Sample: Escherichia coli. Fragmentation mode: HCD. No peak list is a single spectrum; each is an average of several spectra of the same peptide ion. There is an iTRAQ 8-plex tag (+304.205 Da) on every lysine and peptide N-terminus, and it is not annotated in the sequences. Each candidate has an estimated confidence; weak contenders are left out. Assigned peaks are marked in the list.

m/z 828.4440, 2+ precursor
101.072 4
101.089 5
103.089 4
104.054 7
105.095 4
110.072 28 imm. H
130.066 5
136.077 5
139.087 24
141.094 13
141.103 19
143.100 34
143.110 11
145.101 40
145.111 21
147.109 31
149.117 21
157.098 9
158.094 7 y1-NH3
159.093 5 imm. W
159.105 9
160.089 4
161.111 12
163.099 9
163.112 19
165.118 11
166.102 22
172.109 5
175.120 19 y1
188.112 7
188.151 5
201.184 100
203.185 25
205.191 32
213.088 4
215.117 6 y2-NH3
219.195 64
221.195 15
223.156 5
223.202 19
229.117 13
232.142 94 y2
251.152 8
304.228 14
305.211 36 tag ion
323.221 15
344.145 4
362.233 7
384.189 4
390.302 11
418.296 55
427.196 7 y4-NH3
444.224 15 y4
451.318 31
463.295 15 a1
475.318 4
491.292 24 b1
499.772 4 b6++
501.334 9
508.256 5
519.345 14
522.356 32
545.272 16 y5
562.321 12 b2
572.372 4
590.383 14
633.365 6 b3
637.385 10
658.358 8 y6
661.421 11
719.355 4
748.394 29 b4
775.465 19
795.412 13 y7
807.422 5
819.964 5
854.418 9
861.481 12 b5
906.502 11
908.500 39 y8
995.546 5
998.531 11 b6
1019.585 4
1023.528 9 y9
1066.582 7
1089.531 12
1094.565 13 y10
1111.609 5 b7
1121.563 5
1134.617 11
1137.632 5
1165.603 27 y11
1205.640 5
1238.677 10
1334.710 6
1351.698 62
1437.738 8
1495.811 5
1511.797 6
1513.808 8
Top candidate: WAADIHITPDGR (confidence 99%)
PTMs: only the fixed ones; Elemental formula: C67[13C]7H114N21[15N]O21; Matched intensity: 29%; Cleavages seen: 10 of 11; Protein: 6-phosphogluconolactonase (pgl, P52697); Taxon: Escherichia coli; Stretches of unproven order: P9-D10